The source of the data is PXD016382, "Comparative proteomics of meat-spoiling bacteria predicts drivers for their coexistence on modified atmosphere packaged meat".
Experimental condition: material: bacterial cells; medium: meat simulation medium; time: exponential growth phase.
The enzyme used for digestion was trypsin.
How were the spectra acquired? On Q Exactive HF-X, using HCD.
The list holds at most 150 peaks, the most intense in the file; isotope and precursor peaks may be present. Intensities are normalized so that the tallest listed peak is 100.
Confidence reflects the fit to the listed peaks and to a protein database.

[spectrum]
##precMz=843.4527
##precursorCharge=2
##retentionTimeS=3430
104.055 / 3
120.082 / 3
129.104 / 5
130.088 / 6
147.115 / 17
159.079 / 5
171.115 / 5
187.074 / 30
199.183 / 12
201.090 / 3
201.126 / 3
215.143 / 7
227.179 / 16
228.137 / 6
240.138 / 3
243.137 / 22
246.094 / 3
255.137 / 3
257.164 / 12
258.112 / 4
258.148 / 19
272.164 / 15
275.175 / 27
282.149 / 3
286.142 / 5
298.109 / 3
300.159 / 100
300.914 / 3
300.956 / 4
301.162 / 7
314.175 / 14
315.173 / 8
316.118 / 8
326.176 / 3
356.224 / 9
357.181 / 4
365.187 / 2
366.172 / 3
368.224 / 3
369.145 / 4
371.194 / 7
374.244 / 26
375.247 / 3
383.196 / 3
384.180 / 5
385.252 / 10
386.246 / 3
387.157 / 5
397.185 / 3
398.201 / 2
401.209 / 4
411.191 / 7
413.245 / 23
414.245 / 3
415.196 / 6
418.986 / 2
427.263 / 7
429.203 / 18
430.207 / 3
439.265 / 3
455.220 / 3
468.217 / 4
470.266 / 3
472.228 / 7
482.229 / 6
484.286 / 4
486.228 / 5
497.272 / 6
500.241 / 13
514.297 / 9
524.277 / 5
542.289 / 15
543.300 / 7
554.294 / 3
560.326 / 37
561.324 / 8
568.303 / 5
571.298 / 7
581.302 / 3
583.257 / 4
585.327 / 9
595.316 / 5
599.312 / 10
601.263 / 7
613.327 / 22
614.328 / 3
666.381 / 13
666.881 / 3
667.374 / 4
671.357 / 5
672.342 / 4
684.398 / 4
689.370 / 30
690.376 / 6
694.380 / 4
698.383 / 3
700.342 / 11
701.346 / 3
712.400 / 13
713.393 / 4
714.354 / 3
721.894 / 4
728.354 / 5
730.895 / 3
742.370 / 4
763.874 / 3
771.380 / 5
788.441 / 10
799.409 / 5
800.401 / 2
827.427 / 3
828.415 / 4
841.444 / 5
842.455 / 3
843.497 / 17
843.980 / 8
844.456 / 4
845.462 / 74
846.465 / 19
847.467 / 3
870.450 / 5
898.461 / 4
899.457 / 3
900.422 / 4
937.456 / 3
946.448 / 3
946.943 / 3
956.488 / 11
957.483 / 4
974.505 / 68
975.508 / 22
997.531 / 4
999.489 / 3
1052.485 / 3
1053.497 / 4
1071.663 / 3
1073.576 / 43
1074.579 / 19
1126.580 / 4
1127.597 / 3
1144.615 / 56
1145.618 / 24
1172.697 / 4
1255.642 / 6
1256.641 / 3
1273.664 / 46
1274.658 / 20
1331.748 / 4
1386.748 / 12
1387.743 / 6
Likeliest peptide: GEILEAVEGVEWVQK, high, 99%
Modified residues: none | Calculated monoisotopic mass: 1684.8672 Da | Error: +14.0 ppm | Explained intensity: 74% | Bond coverage: 13 of 14 | Observed mass: 1684.891 Da | Order taken from the database: G1-E2
Annotated peaks: 147.115 (y1); 275.175 (y2); 374.244 (y3); 560.326 (y4); 689.370 (y5); 788.441 (y6); 845.462 (y7); 974.505 (y8); 1073.576 (y9); 1144.615 (y10); 1273.664 (y11); 1386.748 (y12); 187.074 (b2); 300.159 (b3); 413.245 (b4); 542.289 (b5); 613.327 (b6); 712.400 (b7); 841.444 (b8); 898.461 (b9); 997.531 (b10); 1126.580 (b11); 129.104 (y1-18); 130.088 (y1-17); 257.164 (y2-18); 258.148 (y2-17); 543.300 (y4-17); 671.357 (y5-18); 672.342 (y5-17); 956.488 (y8-18); 1127.597 (y10-17); 1255.642 (y11-18); 282.149 (b3-18); 524.277 (b5-18); 595.316 (b6-18); 694.380 (b7-18); 159.079 (a2); 272.164 (a3); 385.252 (a4); 514.297 (a5); 684.398 (a7); 171.115 (internal AV); 199.183 (internal IL-28); 201.090 (internal EA); 215.143 (internal EI-28); 227.179 (internal IL); 228.137 (internal VQ); 243.137 (internal EI); 286.142 (internal VEG); 314.175 (internal LEA); 356.224 (internal EIL); 357.181 (internal AVEG); 427.263 (internal ILEA); 429.203 (internal EAVE); 472.228 (internal GVEW); 301.162 (b3 M+1); 375.247 (y3 M+1); 414.245 (b4 M+1); 430.207 (internal EAVE M+1); 614.328 (b6 M+1); 690.376 (y5 M+1); 846.465 (y7 M+1); 847.467 (y7 M+2); 899.457 (b9 M+1); 975.508 (y8 M+1); 1074.579 (y9 M+1); 1145.618 (y10 M+1); 1256.641 (y11-18 M+1); 1274.658 (y11 M+1); 1387.743 (y12 M+1)